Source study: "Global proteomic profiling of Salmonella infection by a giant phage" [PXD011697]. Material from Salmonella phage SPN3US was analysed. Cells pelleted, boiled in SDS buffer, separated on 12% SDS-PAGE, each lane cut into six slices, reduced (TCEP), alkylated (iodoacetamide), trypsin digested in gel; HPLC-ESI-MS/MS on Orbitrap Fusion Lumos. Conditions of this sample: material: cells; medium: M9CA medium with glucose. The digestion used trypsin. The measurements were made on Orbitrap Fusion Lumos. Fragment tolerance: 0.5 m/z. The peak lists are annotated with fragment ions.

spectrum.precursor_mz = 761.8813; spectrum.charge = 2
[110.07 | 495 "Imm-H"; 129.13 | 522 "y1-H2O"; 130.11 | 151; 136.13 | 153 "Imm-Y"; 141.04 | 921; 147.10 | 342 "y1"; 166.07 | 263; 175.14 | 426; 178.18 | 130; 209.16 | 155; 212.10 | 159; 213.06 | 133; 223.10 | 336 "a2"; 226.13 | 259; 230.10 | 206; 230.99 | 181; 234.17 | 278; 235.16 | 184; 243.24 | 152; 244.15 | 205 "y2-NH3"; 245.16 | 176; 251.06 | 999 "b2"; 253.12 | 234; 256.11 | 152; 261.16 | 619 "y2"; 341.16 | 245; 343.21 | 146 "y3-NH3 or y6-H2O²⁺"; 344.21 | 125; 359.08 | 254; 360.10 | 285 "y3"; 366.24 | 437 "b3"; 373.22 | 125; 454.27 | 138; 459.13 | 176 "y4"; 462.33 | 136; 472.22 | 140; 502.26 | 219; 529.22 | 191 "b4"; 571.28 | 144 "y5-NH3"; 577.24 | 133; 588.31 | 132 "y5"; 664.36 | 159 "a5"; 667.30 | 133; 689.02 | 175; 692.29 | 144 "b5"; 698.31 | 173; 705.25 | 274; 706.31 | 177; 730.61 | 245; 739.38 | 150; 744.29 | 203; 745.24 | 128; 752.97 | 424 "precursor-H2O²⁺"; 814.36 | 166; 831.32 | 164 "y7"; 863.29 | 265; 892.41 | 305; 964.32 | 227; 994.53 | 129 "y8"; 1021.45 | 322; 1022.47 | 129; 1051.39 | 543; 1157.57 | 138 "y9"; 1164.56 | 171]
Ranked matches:
* LHDYYKDEVVNK	confident, 99%
Modified residues: none | Formula: C69H103N17O22 | Error: +1.1 ppm | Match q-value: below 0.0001